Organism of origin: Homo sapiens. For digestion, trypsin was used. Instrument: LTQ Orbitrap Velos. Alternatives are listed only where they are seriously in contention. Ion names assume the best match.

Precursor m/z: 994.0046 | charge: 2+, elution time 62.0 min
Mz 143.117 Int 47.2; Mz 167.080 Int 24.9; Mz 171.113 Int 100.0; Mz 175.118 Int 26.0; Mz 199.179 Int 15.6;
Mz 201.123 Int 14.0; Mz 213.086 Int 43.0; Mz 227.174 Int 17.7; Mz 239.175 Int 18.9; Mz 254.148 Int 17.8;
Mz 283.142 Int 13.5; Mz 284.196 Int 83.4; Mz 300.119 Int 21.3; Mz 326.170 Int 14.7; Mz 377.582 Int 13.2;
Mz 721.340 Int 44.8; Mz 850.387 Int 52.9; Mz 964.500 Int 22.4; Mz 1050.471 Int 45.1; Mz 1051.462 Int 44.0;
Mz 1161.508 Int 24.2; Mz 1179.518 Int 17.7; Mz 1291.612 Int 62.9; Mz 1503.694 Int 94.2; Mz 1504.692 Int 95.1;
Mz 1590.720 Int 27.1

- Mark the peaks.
  171.113: b2, 1504.692: y12 13C, 1503.694: y12, 284.196: b3, 1291.612: y10, 850.387: y6, 143.117: a2, 1050.471: y8, 721.340: y5, 213.086: internal-PD, 1590.720: y13, 175.118: y1, 1161.508: y9-NH3, 300.119: internal-SPD, 227.174: internal-LL, 199.179: internal-LL-CO, 326.170: internal-PDL, 201.123: internal-LS

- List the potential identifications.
  AVLLSPDLQAEEWSC(cam)LR
Certainty: 0.99

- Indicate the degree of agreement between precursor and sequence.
  The theoretical m/z is 994.0013, which gives an error of +3.3 ppm.